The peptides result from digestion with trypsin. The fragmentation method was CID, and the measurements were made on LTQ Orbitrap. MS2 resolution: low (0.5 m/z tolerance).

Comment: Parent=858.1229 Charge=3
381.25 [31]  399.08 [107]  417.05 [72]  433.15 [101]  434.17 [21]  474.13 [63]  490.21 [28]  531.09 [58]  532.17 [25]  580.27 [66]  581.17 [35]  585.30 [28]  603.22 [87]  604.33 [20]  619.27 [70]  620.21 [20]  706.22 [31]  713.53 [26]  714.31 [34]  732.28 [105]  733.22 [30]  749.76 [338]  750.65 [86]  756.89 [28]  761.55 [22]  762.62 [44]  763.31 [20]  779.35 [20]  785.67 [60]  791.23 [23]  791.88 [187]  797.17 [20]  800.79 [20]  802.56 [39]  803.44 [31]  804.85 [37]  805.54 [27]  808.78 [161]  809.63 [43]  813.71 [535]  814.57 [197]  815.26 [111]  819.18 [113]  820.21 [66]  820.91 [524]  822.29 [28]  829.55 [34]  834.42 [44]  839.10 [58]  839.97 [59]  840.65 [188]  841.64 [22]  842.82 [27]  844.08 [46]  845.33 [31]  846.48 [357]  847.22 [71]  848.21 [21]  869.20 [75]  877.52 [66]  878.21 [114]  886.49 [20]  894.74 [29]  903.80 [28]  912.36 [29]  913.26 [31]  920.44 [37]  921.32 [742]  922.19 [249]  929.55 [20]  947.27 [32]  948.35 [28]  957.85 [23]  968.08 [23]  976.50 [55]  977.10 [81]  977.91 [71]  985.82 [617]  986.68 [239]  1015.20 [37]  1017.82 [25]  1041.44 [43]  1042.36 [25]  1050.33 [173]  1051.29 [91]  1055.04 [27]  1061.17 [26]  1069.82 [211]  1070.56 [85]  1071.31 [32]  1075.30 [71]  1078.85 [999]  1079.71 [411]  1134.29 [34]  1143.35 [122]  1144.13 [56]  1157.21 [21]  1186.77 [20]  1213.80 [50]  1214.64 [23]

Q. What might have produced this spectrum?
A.
1. (ac)-ASSEGEESQQPQLVLADKLFLLK (confidence 0.99)

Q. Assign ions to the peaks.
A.
y6 761.55
y13++ 749.76
y16++ 921.32
y17++ 985.82
y18++ 1050.33
y19++ 1078.85
y20++ 1143.35
y21+++ 791.88
y22+++ 820.91
b6 603.22
b7 732.28
b8 819.18
b9 947.27
y19-H2O++ 1069.82
b4-H2O 399.08
y14++ or b15++ 813.71
b6 isotope 604.33
b7 isotope 733.22
b8 isotope 820.21

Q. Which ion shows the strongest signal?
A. m/z 1078.85 = y19++; the last 19 residues (GEESQQPQLVLADKLFLLK), charge 2+.

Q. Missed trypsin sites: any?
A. 1 altogether: after K18.